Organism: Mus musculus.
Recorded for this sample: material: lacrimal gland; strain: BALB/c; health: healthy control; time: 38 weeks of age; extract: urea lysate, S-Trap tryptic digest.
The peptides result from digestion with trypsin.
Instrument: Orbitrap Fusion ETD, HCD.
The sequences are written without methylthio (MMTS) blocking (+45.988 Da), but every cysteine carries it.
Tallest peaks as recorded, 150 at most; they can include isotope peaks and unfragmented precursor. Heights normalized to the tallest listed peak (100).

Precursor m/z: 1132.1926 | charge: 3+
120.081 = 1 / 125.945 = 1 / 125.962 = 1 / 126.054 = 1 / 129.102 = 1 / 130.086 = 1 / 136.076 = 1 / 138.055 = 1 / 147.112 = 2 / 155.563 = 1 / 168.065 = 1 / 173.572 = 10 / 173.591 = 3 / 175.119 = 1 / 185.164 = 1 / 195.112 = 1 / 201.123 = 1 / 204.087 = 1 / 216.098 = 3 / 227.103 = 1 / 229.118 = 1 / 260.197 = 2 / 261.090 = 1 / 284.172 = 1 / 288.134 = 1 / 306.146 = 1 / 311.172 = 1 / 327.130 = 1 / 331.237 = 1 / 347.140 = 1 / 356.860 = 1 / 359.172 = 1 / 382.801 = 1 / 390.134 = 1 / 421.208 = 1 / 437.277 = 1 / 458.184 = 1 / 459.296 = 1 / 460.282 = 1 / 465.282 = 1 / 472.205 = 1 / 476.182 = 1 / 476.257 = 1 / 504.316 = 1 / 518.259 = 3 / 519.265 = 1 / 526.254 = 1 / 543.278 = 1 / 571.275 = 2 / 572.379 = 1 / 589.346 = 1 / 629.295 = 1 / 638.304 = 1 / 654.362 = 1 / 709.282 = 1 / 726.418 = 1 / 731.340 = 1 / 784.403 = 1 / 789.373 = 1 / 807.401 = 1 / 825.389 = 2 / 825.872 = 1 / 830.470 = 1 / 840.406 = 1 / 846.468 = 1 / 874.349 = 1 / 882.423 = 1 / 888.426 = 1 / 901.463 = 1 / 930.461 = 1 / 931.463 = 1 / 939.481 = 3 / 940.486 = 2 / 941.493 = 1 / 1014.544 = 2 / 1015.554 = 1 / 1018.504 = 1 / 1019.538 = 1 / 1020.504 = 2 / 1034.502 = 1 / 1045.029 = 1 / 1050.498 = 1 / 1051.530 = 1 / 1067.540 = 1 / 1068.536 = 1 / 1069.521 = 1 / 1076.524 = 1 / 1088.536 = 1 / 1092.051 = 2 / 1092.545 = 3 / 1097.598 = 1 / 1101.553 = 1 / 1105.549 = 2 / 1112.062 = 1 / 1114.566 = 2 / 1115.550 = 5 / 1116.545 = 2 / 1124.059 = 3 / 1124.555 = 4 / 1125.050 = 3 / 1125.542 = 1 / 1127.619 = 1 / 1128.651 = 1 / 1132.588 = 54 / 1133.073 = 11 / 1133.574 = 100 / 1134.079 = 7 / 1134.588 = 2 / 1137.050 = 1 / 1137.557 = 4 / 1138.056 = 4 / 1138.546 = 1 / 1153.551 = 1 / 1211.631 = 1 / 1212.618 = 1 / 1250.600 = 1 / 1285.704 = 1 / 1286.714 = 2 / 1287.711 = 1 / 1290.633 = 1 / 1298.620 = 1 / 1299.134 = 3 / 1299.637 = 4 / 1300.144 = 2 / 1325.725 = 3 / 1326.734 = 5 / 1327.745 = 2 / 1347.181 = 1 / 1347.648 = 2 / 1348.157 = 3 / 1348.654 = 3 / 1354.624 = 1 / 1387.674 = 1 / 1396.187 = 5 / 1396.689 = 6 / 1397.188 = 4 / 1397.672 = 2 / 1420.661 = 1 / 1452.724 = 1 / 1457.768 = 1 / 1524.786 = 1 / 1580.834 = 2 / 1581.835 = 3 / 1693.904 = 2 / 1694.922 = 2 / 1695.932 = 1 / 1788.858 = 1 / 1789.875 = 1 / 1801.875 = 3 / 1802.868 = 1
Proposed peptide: SQMEEPPPPEPPAGPSEAEEQLQGEVEQLHK
ID confidence: strong
Alternative assignments: none in contention
Modifications: none | Molecular formula: C145H224N38O54S | Calculated monoisotopic mass: 3393.5671 Da | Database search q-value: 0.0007 | Source protein: Golgin subfamily A member 2 (Golga2, Q921M4) | Position in protein: 444-474 | Species: Mus musculus
Peak identities: 216.098 b2, 939.481 y8, 940.486 y8 M+1, 147.112 y1, 1298.620 y24^2, 1137.050 y21^2, 129.102 y1-H2O, 284.172 y2, 476.182 b4, 1067.540 y9, 1068.536 y9 M+1, 941.493 y8 M+2, 347.140 b3, 654.362 y5, 1088.536 y20^2, 1347.181 y25^2, 130.086 y1-NH3